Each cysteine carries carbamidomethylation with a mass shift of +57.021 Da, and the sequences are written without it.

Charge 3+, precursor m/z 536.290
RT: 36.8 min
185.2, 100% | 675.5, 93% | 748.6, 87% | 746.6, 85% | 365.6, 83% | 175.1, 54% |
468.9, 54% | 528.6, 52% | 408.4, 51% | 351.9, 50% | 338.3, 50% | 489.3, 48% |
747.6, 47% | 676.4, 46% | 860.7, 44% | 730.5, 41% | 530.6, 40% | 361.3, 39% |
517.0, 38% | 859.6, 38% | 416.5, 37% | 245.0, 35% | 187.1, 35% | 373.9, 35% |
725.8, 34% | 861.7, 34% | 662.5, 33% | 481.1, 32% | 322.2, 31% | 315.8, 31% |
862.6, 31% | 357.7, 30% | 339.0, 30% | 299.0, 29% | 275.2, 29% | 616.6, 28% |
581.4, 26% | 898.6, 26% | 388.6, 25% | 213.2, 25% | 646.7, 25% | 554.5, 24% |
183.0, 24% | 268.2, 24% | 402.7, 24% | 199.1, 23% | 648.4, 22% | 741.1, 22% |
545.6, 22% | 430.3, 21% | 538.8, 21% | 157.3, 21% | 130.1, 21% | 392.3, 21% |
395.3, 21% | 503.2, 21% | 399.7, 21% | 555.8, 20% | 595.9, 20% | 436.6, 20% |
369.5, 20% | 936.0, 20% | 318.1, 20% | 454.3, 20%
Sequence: RYVDLTIAGEKADR, probability 0.99
Mods: none
Calculated monoisotopic mass: 1605.8475 Da
Intensity explained: 33%
Cleavages seen: 8 of 13
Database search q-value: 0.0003
Measured neutral mass: 1605.848 Da
Stretches of unproven order: Y2-L5, G9-E10, A12-D13
Annotation:
185.2, 100% <unassigned> | 675.5, 93% <y6> | 748.6, 87% <b6> | 746.6, 85% <y7> | 365.6, 83% <unassigned> | 175.1, 54% <y1> |
468.9, 54% <unassigned> | 528.6, 52% <unassigned> | 408.4, 51% <unassigned> | 351.9, 50% <unassigned> | 338.3, 50% <unassigned> | 489.3, 48% <y4> |
747.6, 47% <y7 M+1> | 676.4, 46% <y6 M+1> | 860.7, 44% <unassigned> | 730.5, 41% <unassigned> | 530.6, 40% <p-H2O+++> | 361.3, 39% <y3> |
517.0, 38% <unassigned> | 859.6, 38% <y8> | 416.5, 37% <b11+++> | 245.0, 35% <unassigned> | 187.1, 35% <unassigned> | 373.9, 35% <y7++> |
725.8, 34% <y13++> | 861.7, 34% <unassigned> | 662.5, 33% <unassigned> | 481.1, 32% <y9++> | 322.2, 31% <unassigned> | 315.8, 31% <unassigned> |
862.6, 31% <unassigned> | 357.7, 30% <unassigned> | 339.0, 30% <unassigned> | 299.0, 29% <unassigned> | 275.2, 29% <unassigned> | 616.6, 28% <unassigned> |
581.4, 26% <unassigned> | 898.6, 26% <unassigned> | 388.6, 25% <unassigned> | 213.2, 25% <unassigned> | 646.7, 25% <unassigned> | 554.5, 24% <unassigned> |
183.0, 24% <unassigned> | 268.2, 24% <unassigned> | 402.7, 24% <unassigned> | 199.1, 23% <unassigned> | 648.4, 22% <unassigned> | 741.1, 22% <unassigned> |
545.6, 22% <unassigned> | 430.3, 21% <y8++ or y12+++> | 538.8, 21% <unassigned> | 157.3, 21% <y1-H2O> | 130.1, 21% <unassigned> | 392.3, 21% <unassigned> |
395.3, 21% <unassigned> | 503.2, 21% <unassigned> | 399.7, 21% <unassigned> | 555.8, 20% <unassigned> | 595.9, 20% <unassigned> | 436.6, 20% <unassigned> |
369.5, 20% <unassigned> | 936.0, 20% <unassigned> | 318.1, 20% <unassigned> | 454.3, 20% <unassigned>

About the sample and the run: Organism: Methylorubrum extorquens PA1. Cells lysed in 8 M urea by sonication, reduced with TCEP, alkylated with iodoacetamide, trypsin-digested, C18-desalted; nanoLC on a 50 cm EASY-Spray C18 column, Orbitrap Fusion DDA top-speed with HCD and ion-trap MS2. Recorded for this sample: strain: PA1; material: bacterial cells. enzyme=trypsin. Spectra were acquired by HCD fragmentation; the instrument was Orbitrap Fusion. Fragment tolerance: 0.5 m/z.